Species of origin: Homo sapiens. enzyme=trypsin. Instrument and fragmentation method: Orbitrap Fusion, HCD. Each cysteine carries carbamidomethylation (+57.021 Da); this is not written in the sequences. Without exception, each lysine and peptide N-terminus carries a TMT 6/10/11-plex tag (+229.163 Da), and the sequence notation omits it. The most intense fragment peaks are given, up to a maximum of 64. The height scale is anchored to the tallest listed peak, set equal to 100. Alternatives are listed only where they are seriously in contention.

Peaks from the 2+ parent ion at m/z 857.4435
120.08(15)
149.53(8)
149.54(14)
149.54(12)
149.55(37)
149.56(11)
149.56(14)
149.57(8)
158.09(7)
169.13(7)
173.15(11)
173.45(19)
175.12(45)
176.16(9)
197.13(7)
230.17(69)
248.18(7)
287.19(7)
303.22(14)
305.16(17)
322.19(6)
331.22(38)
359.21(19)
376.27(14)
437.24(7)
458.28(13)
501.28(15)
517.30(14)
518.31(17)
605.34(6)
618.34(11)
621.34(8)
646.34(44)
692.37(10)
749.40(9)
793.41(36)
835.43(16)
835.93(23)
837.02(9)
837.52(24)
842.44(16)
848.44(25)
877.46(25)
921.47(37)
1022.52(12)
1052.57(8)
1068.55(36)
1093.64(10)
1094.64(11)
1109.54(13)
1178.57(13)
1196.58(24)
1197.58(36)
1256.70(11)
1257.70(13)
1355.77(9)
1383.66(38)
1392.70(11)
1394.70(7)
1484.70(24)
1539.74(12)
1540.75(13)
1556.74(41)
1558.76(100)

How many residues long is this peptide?
12 residues long.

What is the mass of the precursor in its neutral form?
1712.872 Da, calculated as (m/z − 1.00728) × 2.

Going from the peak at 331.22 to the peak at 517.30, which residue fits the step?
With a residue mass of 186.08, tryptophan (W) matches the gap of 186.08.

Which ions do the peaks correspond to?
175.12: y1
322.19: y2
518.31: y4
605.34: y5
692.37: y6
1068.55: y9
1197.58: y10
1383.66: y11
331.22: b1
517.30: b2
646.34: b3
793.41: b4
921.47: b5
1022.52: b6
1109.54: b7
1196.58: b8
1392.70: b10
158.09: y1-17
305.16: y2-17
501.28: y4-17
1178.57: b8-18
303.22: a1
618.34: a3
848.44: parent-18(2+)
169.13: PV-28 internal
197.13: PV internal
120.08: immonium F
230.17: intact tag

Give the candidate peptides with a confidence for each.
TWEFQTSSPVFR
Conf.: almost certain

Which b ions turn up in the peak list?
b1, b2, b3, b4, b5, b6, b7, b8 and b10.

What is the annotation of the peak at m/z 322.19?
m/z 322.19 represents y2, namely the last 2 residues (FR), charge 1+.

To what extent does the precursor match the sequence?
The mass error is 0.0 ppm, as the calculated m/z is 857.4435.